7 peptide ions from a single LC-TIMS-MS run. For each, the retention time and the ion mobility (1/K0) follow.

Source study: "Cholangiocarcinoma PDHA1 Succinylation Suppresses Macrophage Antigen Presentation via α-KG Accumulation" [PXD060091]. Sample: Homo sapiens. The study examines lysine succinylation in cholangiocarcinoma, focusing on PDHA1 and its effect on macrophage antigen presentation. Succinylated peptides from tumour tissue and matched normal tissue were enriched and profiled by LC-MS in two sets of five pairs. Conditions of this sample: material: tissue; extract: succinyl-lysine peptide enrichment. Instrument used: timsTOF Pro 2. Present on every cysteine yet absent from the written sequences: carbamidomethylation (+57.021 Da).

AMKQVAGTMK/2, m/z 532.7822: 6.0 min, 1/K0 0.870
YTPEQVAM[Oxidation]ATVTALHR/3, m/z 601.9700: 39.4 min, 1/K0 0.895
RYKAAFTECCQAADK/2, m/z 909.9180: 40.7 min, 1/K0 1.120
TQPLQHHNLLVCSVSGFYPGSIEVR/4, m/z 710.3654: 41.8 min, 1/K0 0.905
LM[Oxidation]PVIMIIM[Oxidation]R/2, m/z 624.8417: 44.6 min, 1/K0 0.910
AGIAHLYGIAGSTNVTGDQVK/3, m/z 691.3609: 30.0 min, 1/K0 0.902
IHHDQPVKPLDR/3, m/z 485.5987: 5.7 min, 1/K0 0.813